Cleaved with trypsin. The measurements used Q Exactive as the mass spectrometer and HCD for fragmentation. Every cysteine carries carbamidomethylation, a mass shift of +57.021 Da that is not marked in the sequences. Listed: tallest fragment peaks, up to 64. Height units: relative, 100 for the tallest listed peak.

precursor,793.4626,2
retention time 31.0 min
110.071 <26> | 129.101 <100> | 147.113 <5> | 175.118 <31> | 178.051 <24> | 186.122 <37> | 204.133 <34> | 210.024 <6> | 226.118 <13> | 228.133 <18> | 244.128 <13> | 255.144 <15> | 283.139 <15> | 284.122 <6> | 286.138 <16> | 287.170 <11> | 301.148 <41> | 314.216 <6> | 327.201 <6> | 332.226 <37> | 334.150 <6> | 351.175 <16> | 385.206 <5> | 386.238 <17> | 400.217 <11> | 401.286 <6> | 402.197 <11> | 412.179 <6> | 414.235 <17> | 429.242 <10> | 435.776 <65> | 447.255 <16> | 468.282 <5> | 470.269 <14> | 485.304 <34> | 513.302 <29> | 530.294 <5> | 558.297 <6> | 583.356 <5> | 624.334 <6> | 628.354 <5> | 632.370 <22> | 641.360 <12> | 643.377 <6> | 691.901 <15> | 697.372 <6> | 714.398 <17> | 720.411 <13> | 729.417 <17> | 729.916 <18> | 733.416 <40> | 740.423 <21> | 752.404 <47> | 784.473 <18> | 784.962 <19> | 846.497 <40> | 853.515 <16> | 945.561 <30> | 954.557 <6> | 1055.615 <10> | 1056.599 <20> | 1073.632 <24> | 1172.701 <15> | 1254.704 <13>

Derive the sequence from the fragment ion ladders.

For precursor m/z 793.4626 and charge 2+: neutral mass 1584.911 Da.

The y series goes from the C-terminus, and its starting value is water plus a proton (19.018):
y1 147.113: +128.095 = K
y2 204.133: +57.020 = G
y3 332.226: +128.093 = K
y4 447.255: +115.029 = D
y6 632.370: +185.115 = a gap that fits G + K (order open)
y7 733.416: +101.046 = T
y8 846.497: +113.081 = L/I
y9 945.561: +99.064 = V
y10 1073.632: +128.071 = Q
y11 1172.701: +99.069 = V
Last y -> MH+ (whole peptide): 413.22 = a gap, not read here

b series, read from the N-terminus, beginning at a proton (1.007):
b2 186.122: +185.115 = a gap that fits G + K (order open)
b3 301.148: +115.026 = D
b4 414.235: +113.087 = L/I
b5 513.302: +99.067 = V
b6 641.360: +128.058 = Q
b7 740.423: +99.063 = V
b8 853.515: +113.092 = L/I
b9 954.557: +101.042 = T
b(n) 1254.704: +300.147 = a gap, not read here
Gap between the last b ion and the whole peptide (MH+, less water): 313.20 = a gap, not read here

From these steps alone: [185.115 Da]DLVQVLT[185.115 Da]DKGK. Leu and Ile weigh the same, so both are written L.

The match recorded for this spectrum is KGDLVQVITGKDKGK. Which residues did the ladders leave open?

KG weighs 185.116, for the gap of 185.115.
GK weighs 185.116, for the gap of 185.115.
Its calculated mass is 1584.920 Da, and the precursor gives 1584.911.

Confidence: 0.99
Labelled peaks: {"y1-H2O": 129.10, "b3": 301.15, "y8": 846.50, "y7": 733.42, "b2": 186.12, "y3": 332.23, "y2": 204.13, "a5": 485.30, "y9": 945.56, "b5": 513.30, "y10": 1073.63, "y6": 632.37, "b7": 740.42, "y10-NH3": 1056.60, "prec-NH3++": 784.96, "prec-H2O++": 784.47, "y14++ isotope": 729.92, "int. VQ": 228.13, "y14++": 729.42, "b4": 414.24, "a4": 386.24, "int. GDL": 286.14, "y4": 447.26, "b8": 853.52, "y11": 1172.70, "b3-H2O": 283.14, "b13++": 691.90, "b14++": 720.41, "b12": 1254.70, "int. KD": 244.13, "b6": 641.36, "int. TGKD": 402.20, "int. TGK": 287.17, "y10-H2O": 1055.62, "y4-H2O": 429.24, "b9": 954.56, "int. VQV": 327.20, "y3-H2O": 314.22, "b3-NH3": 284.12, "b6-NH3": 624.33, "int. GDLV": 385.21, "y1": 147.11}